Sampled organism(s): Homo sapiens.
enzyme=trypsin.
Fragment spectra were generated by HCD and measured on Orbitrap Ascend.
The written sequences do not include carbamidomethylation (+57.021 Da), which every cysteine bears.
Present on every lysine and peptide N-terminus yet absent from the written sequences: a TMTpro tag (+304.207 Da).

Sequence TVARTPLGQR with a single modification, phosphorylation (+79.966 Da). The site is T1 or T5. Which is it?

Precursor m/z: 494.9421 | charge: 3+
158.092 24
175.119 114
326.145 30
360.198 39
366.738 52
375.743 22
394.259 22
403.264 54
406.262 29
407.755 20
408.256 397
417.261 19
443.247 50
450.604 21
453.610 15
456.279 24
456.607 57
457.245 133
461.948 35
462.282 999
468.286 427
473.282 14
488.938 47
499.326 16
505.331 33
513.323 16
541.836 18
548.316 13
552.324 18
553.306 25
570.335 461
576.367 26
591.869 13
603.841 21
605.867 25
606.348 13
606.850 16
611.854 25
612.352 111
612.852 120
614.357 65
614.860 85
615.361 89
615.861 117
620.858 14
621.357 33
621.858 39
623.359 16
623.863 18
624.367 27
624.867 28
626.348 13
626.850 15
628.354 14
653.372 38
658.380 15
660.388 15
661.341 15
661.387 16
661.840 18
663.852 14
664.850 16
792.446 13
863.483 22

There is a fit between b4^2 at 366.738, b1 at 406.262 and b2 at 505.331 and T5, and none between b4^2 at 366.738, b1 at 406.262 and b2 at 505.331 and T1. Modified at T5: TVART(+79.97)PLGQR.

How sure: 99%
Matched peaks:
| m/z | ion |
|---|---|
| 175.12 | y1 |
| 360.20 | y3 |
| 473.28 | y4 |
| 570.34 | y5 |
| 406.26 | b1 |
| 505.33 | b2 |
| 576.37 | b3 |
| 366.74 | b4^2 |
| 457.25 | b5^2 |
| 158.09 | y1-NH3 |
| 553.31 | y5-NH3 |
| 653.37 | y6-H3PO4 |
| 408.26 | b5-H3PO4^2 |
| 513.32 | b7-H3PO4^2 |
| 541.84 | b8-H3PO4^2 |
| 605.87 | b9-H3PO4^2 |
| 462.28 | precursor-H3PO4^3 |
| 488.94 | precursor-H2O^3 |